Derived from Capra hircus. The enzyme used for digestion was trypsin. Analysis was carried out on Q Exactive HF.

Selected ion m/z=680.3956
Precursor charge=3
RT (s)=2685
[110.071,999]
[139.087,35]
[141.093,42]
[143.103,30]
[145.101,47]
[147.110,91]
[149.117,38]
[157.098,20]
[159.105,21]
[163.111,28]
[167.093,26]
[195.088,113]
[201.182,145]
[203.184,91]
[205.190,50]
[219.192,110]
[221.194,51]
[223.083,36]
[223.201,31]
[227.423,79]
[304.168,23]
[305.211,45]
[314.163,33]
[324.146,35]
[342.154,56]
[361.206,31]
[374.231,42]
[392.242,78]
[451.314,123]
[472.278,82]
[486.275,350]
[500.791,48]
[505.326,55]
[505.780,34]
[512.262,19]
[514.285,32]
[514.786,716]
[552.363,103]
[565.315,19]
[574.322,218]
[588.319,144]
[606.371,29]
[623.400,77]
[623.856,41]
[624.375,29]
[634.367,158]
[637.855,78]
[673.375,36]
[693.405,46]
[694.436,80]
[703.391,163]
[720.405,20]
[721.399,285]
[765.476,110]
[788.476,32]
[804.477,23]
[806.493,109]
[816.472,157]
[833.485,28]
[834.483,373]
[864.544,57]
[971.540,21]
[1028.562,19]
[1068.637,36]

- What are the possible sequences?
  1. [iTRAQ8plex]-SLESLHGFVAAATK[iTRAQ8plex], probability 99%

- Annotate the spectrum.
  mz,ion
451.31,y1
552.36,y2
623.40,y3
694.44,y4
765.48,y5
864.54,y6
1068.64,y8
392.24,b1
505.33,b2
634.37,b3
721.40,b4
834.48,b5
971.54,b6
486.28,b6^2
1028.56,b7
514.79,b7^2
588.32,b8^2
637.86,b9^2
673.38,b10^2
374.23,y5-H2O^2
703.39,b4-H2O
816.47,b5-H2O
505.78,b7-H2O^2
606.37,a3
693.41,a4
806.49,a5
167.09,int(HG-CO)
195.09,int(HG)
342.15,int(HGF)
110.07,Imm-H
305.21,cleaved tag

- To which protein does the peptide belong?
  Plectin (A0A8C2RAM1), residues 360 to 373; number of other genes with the same peptide: 9.